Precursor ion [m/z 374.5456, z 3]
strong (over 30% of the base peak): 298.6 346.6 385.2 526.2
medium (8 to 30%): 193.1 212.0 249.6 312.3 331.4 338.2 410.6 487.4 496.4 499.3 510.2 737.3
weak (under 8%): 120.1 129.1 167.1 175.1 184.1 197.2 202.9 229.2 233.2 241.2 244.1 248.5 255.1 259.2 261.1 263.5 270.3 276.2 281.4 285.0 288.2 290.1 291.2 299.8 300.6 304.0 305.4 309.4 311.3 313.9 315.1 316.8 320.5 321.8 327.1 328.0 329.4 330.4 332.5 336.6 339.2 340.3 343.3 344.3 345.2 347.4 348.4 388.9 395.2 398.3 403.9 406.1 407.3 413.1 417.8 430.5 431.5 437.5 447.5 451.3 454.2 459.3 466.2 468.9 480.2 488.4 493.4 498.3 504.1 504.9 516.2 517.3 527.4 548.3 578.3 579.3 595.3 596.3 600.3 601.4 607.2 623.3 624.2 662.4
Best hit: FHQIPNPLR
Match probability: 99%
Not ruled out: none found
Chemical formula: C52H80N16O12; Intensity explained: 49%; Bonds covered: 6 of 8; Order not shown by the fragments: F1-Q3
Fragment matches:
- 175.1: y1
- 193.1: y3^2+
- 288.2: y2
- 298.6: y5^2+
- 312.3: b5^2+
- 385.2: y3
- 413.1: b3
- 499.3: y4
- 526.2: b4
- 527.4: b4 M+1
- 596.3: y5
- 623.3: b5
- 737.3: b6

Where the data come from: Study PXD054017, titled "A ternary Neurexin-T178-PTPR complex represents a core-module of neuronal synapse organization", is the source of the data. Organisms in this study: Mus musculus and Rattus norvegicus. Sample details: material: brain membrane fraction; treatment: affinity purification with anti-TAFA1; method: Orbitrap Elite, CID top10. The digesting enzyme was trypsin. Fragmentation used: CID. Fragments were measured at unit resolution, so match them within 0.5 m/z.